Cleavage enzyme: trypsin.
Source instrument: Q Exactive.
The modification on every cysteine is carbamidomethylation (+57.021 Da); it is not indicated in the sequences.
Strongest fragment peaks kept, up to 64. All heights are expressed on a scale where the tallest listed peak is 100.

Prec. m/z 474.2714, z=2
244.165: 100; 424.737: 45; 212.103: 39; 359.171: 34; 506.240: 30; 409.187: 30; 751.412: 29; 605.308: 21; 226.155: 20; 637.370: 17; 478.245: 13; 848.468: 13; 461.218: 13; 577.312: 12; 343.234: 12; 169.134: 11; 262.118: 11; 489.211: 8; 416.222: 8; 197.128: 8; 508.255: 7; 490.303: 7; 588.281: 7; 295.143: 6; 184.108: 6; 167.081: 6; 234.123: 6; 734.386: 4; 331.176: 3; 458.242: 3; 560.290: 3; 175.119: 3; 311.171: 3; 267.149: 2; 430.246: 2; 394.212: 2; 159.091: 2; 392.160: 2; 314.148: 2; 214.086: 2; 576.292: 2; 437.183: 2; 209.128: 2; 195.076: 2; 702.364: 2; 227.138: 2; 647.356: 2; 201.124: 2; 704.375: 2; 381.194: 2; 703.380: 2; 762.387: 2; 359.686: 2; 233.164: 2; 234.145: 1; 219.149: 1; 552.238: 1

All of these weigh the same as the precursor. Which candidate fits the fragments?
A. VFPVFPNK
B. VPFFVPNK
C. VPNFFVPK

The answer is VPNFFVPK, option C.

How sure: confident, 99%
Peak assignments: 244.165 (y2); 343.234 (y3); 490.303 (y4); 637.370 (y5); 751.412 (y6); 848.468 (y7); 424.737 (y7^2+); 197.128 (b2); 311.171 (b3); 458.242 (b4); 605.308 (b5); 704.375 (b6); 226.155 (y2-H2O); 227.138 (y2-NH3); 734.386 (y6-NH3); 416.222 (y7-NH3^2+); 588.281 (b5-NH3); 169.134 (a2); 430.246 (a4); 577.312 (a5); 184.108 (int(PN-CO)); 212.103 (int(PN)); 234.123 (int(NF-CO)); 262.118 (int(NF)); 267.149 (int(FF-CO)); 295.143 (int(FF)); 359.171 (int(PNF)); 394.212 (int(FFV)); 409.187 (int(NFF)); 506.240 (int(PNFF)); 508.255 (int(NFFV)); 702.364 (int(PNFFVP))